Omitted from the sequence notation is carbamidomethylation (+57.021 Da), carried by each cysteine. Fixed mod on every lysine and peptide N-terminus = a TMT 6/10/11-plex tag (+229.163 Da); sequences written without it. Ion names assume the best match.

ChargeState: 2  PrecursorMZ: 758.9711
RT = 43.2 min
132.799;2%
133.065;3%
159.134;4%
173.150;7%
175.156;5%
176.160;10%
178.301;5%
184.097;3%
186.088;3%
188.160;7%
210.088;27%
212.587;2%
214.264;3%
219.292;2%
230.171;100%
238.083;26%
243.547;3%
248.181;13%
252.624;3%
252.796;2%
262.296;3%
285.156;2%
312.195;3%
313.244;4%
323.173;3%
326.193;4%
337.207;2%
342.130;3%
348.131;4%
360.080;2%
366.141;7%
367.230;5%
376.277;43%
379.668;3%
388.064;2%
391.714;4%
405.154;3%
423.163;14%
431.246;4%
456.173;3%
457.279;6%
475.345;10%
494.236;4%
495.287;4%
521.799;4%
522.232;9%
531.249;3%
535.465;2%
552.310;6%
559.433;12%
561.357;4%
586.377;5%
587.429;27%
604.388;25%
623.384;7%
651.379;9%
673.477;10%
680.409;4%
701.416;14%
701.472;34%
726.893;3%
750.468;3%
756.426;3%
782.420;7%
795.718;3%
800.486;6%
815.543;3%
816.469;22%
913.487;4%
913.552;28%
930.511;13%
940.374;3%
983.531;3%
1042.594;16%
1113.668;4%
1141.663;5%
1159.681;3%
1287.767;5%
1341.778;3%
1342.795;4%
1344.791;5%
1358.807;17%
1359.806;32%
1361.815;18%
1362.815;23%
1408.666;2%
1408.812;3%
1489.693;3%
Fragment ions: {"230.171": "intact tag", "342.130": "internal PDE", "376.277": "y1", "456.173": "internal NPDE", "457.279": "b4^2", "475.345": "y2", "521.799": "b5^2", "559.433": "a1", "586.377": "y3-H2O", "587.429": "b1", "604.388": "y3", "673.477": "a2", "701.472": "b2", "816.469": "y5", "913.487": "y6-NH3", "913.552": "b4", "930.511": "y6", "1042.594": "b5", "1113.668": "a6", "1141.663": "b6"}
Potential peptides:
1. KNPDEVK (98%)
Precursor mass error: +3.1 ppm | Explained intensity: 47% | Cleavages seen: 5 of 6 | Protein match: Parvalbumin alpha (Pvalb, P32848) | Neutral mass: 1515.928 Da

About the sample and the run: Sampled organism(s): Mus musculus. Proteins were cut into peptides with trypsin. The spectra were recorded on Orbitrap Fusion Lumos.